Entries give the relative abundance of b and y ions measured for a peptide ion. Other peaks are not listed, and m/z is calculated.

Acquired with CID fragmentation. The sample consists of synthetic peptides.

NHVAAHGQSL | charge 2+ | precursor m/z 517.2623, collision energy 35
219.134 12 y2
252.109 66 b2
315.659 10 b6 2+
342.177 1 y7 2+
344.170 2 b7 2+
347.193 3 y3
351.178 39 b3
404.214 9 y4
408.199 100 b8 2+
422.215 13 b4
451.715 96 b9 2+
460.241 40 y9 2+
493.252 10 b5
541.273 13 y5
612.310 14 y6
630.311 33 b6
683.347 52 y7
687.332 10 b7
782.416 72 y8
815.391 16 b8
902.423 2 b9

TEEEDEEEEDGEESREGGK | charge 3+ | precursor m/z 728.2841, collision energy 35
204.134 1 y2
231.098 17 b2
261.156 1 y3
317.169 1 y6 2+
360.140 6 b3
390.198 1 y4
446.212 1 y8 2+
474.723 13 y9 2+
489.183 6 b4
532.236 6 y10 2+
546.299 1 y5
596.757 12 y11 2+
604.210 5 b5
633.331 5 y6
661.279 13 y12 2+
725.800 1 y13 2+
733.252 1 b6
762.374 2 y7
790.321 23 y14 2+
847.835 67 y15 2+
862.295 2 b7
891.417 1 y8
897.327 1 b15 2+
912.356 100 y16 2+
948.438 9 y9
961.848 1 b16 2+
1018.870 1 b18 2+
1041.399 13 y18 2+
1063.465 1 y10
1120.380 1 b9
1192.508 1 y11
1235.407 1 b10
1292.428 1 b11
1321.550 1 y12
1421.471 1 b12
1550.514 1 b13

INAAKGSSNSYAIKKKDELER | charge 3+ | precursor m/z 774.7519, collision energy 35
228.134 3 b2
278.166 1 b6 2+
299.171 10 b3
304.162 1 y2
331.161 1 y5 2+
365.198 1 b8 2+
370.208 6 b4
395.209 1 y6 2+
417.246 5 y3
422.220 1 b9 2+
459.256 5 y7 2+
465.736 1 b10 2+
498.303 2 b5
523.304 5 y8 2+
546.288 26 y4
547.267 6 b11 2+
555.325 2 b6
579.846 3 y9 2+
582.786 2 b12 2+
615.364 3 y10 2+
639.328 1 b13 2+
642.357 1 b7
661.315 17 y5
696.896 3 y11 2+
703.375 1 b14 2+
729.389 1 b8
740.412 6 y12 2+
767.423 1 b15 2+
789.410 25 y6
797.433 3 y13 2+
831.470 12 b16 2+
840.949 11 y14 2+
843.432 1 b9
884.465 19 y15 2+
888.984 33 b17 2+
912.976 100 y16 2+
917.505 29 y7
930.464 2 b10
953.505 9 b18 2+
977.024 67 y17 2+
1010.047 2 b19 2+
1012.542 36 y18 2+
1045.600 14 y8
1048.061 31 y19 2+
1074.568 18 b20 2+
1093.527 1 b11
1105.082 4 y20 2+
1158.684 5 y9
1164.564 8 b12
1229.721 3 y10
1277.648 8 b13
1392.785 1 y11
1405.743 2 b14
1479.817 1 y12
1533.838 1 b15
1593.859 1 y13
1680.891 1 y14
1767.924 1 y15
1824.945 1 y16

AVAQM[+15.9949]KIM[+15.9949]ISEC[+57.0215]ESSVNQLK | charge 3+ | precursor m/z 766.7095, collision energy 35
242.150 4 b3
251.653 6 y4 2+
260.197 11 y2
301.187 1 y5 2+
323.173 2 b6 2+
370.208 7 b4
379.715 5 b7 2+
388.219 8 y7 2+
388.255 8 y3
453.233 24 b8 2+
502.298 64 y4
509.775 21 b9 2+
517.244 4 b5
532.756 16 y9 2+
553.291 20 b10 2+
597.277 7 y10 2+
601.367 38 y5
617.812 19 b11 2+
640.793 15 y11 2+
645.339 8 b6
688.399 59 y6
697.827 46 b12 2+
758.423 60 b7
775.431 54 y7
805.865 35 b14 2+
827.395 3 y14 2+
849.381 16 b15 2+
891.442 22 y15 2+
898.915 31 b16 2+
904.473 36 y8
905.458 43 b8
955.936 15 b17 2+
964.960 13 y16 2+
1018.542 37 b9
1019.966 55 b18 2+
1028.989 32 y17 2+
1064.504 100 y9
1064.508 100 y18 2+
1105.574 12 b10
1114.042 3 y19 2+
1193.547 19 y10
1234.617 8 b11
1280.579 17 y11
1393.663 6 y12
1394.648 4 b12
1523.690 1 b13
1610.722 1 b14

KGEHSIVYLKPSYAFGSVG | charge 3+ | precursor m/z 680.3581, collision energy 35
262.140 1 y3
270.132 1 b5 2+
315.166 1 b3
319.161 2 y4
326.674 1 b6 2+
376.208 1 b7 2+
452.225 1 b4
457.740 3 b8 2+
466.230 5 y5
506.759 1 y10 2+
514.282 6 b9 2+
537.267 2 y6
539.257 1 b5
563.301 1 y11 2+
578.330 21 b10 2+
626.856 2 b11 2+
644.832 4 y12 2+
652.341 5 b6
670.372 3 b12 2+
694.366 1 y13 2+
700.330 1 y7
751.410 5 b7
751.904 5 b13 2+
787.362 25 y8
787.422 25 b14 2+
794.424 1 y15 2+
860.956 30 b15 2+
884.415 9 y9
889.467 21 b16 2+
914.473 1 b8
927.475 2 y17 2+
932.983 100 b17 2+
982.517 1 b18 2+
1012.510 2 y10
1027.557 3 b9
1125.594 1 y11
1155.652 1 b10
1288.657 1 y12

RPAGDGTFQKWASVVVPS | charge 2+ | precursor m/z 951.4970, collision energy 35
302.171 2 y3
325.198 1 b3
382.220 1 b4
401.239 1 y4
465.725 1 b9 2+
497.247 5 b5
500.308 1 y5
529.773 1 b10 2+
554.268 1 b6
587.340 1 y6
622.812 3 b11 2+
624.343 1 y11 2+
655.316 2 b7
658.331 8 b12 2+
658.377 8 y7
701.847 3 b13 2+
703.377 1 y13 2+
751.381 10 b14 2+
760.891 1 y14 2+
789.402 2 y15 2+
800.915 27 b15 2+
802.384 7 b8
824.920 2 y16 2+
844.456 7 y8
850.449 100 b16 2+
873.446 1 y17 2+
898.976 27 b17 2+
930.443 9 b9
972.551 1 y9
1058.538 7 b10
1100.610 1 y10
1244.617 5 b11
1247.678 1 y11
1315.654 7 b12
1348.726 1 y12
1402.686 1 b13
1405.747 2 y13
1501.755 2 b14
1520.774 1 y14
1577.796 1 y15
1600.823 3 b15
1648.833 1 y16
1699.891 2 b16
1745.886 1 y17
1796.944 1 b17